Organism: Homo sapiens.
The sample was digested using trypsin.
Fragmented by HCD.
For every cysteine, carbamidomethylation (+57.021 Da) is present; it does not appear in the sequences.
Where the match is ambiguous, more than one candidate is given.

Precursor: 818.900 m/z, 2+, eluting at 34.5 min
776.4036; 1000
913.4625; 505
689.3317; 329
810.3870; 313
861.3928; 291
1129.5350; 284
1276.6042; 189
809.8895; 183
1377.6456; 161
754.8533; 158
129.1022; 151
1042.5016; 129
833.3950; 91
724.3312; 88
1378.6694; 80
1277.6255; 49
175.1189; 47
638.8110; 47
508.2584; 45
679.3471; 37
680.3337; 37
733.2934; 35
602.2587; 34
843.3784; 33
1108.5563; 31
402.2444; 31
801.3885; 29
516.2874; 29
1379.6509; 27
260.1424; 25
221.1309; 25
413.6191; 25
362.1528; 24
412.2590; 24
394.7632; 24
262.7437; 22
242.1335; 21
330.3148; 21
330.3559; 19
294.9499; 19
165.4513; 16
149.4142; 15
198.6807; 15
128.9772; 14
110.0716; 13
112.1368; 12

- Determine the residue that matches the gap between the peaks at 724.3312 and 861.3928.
  The interval measures 137.0616 and matches histidine (H), residue mass 137.0589.

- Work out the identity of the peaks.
  - 776.4036: y6
- 913.4625: y7
- 689.3317: y11^2
- 810.3870: parent-17^2
- 861.3928: b7
- 1129.5350: y9
- 1276.6042: y10
- 809.8895: parent-18^2
- 1377.6456: y11
- 754.8533: y12^2
- 1042.5016: y8
- 833.3950: a7
- 724.3312: b6
- 175.1189: y1
- 638.8110: y10^2
- 508.2584: b4
- 679.3471: y5
- 843.3784: b7-18
- 402.2444: y3
- 516.2874: y4
- 260.1424: b2
- 242.1335: b2-18
- 110.0716: imm H

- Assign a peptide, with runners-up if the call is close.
  KMTFSEHPYNNLR (99%)

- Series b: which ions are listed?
  b2, b4, b6 and b7.